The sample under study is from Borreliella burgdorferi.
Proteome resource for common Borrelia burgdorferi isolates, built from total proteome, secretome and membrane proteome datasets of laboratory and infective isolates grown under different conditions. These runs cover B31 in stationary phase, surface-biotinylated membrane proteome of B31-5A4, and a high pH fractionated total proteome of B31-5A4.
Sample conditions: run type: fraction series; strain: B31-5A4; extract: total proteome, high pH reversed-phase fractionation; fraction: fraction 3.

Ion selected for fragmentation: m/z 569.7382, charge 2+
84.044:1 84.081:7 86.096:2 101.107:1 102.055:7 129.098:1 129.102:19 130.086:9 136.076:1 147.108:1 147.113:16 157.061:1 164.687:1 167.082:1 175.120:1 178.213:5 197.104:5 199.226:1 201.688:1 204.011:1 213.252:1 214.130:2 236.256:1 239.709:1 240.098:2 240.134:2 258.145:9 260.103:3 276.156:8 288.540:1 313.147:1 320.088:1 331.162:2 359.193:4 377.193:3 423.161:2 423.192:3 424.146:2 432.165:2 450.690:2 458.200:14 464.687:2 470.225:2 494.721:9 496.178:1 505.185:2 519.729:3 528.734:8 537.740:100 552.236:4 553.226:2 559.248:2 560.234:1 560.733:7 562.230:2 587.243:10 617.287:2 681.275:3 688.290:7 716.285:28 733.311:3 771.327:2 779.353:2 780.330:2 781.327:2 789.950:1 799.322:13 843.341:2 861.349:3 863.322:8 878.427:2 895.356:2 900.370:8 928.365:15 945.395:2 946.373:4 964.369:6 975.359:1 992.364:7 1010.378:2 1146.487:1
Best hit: GREDEEM(ox)EK - firm, 99%
Elemental formula: C43H71N13O21S; Precursor mass error: +0.9 ppm; Intensity explained: 75%; Cleavages seen: 6 of 8; Precursor neutral mass: 1137.462 Da; Residues the ladder does not order: G1-R2, E3-D4
Fragment matches: [(537.740, "parent-CH4SO++"), (716.285, "b6"), (129.102, "y1-H2O"), (147.113, "y1"), (928.365, "b8-CH4SO"), (458.200, "b4"), (799.322, "b7-CH4SO"), (587.243, "b5"), (130.086, "y1-NH3"), (258.145, "y2-H2O"), (863.322, "b7"), (276.156, "y2"), (688.290, "a6"), (84.081, "Imm-K-NH3"), (560.733, "parent-H2O++"), (992.364, "b8"), (102.055, "Imm-E"), (964.369, "a8"), (197.104, "b2-NH3"), (552.236, "y4"), (359.193, "y3-CH4SO"), (681.275, "y5"), (423.192, "y3"), (861.349, "y7-CH4SO"), (214.130, "b2"), (617.287, "y5-CH4SO"), (559.248, "a5"), (432.165, "b7++"), (423.161, "b7-H2O++"), (84.044, "Imm-E-H2O"), (101.107, "Imm-K")]